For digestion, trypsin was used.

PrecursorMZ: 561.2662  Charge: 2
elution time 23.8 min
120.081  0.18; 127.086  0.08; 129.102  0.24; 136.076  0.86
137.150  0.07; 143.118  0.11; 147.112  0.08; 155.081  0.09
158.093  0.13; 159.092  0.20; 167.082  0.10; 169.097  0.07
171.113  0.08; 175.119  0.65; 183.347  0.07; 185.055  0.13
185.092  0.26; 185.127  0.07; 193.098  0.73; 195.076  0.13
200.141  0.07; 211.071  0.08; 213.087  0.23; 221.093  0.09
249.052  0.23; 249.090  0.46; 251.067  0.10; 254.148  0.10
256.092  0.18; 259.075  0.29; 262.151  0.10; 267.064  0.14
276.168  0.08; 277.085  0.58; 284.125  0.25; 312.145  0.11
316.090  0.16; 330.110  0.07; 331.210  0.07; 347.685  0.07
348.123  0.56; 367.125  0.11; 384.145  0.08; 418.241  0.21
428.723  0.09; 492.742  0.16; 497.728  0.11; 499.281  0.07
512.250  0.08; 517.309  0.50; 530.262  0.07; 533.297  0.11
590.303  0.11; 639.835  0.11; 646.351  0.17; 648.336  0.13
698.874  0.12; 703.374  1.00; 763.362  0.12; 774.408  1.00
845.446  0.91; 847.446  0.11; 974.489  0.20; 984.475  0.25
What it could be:
* M[Oxidation]EAAGEVSGVR | 0.99
PTMs: oxidation on M1 | Share of listed intensity explained: 52% | Bond coverage: 9 of 10 | From protein: UDP-N-acetylmuramoylalanine--D-glutamate ligase (murD, A0A918UV18) | Location: 311-321 | Protein's organism: Echinicola pacifica | Order not shown by the fragments: G9-V10
Assignments: y1-NH3 = 158.09; y1 = 175.12; b2-CH4SO = 213.09; a2 = 249.09; b2-H2O = 259.08; b2 = 277.09; b3-CH4SO = 284.13; b3-H2O = 330.11; y3 = 331.21; b3 = 348.12; y4 = 418.24; y5 = 517.31; y6 = 646.35; y7 = 703.37; y8 = 774.41; y9 = 845.45; y10 = 974.49